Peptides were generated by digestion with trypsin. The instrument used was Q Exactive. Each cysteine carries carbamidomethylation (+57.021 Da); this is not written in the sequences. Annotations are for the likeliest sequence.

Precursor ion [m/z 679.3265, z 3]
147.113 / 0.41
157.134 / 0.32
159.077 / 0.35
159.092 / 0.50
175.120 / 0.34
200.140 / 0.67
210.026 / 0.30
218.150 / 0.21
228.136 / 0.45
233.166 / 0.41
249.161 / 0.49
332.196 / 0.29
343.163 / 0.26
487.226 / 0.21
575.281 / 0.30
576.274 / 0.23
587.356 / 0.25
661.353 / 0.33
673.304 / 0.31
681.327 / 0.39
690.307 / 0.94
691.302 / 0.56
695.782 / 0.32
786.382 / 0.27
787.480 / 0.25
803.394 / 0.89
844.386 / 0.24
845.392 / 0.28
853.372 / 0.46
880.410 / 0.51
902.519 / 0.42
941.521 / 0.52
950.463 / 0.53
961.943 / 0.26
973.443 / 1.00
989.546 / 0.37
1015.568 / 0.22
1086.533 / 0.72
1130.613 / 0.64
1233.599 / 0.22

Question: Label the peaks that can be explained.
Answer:
ion	m/z
y1	147.113
y3	332.196
y5	575.281
y6	690.307
y7	803.394
y8	950.463
b8	973.443
b8++	487.226
b9	1086.533
b10	1233.599

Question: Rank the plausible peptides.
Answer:
#1 APEHFVYELFLDENGQK (prob. 90%)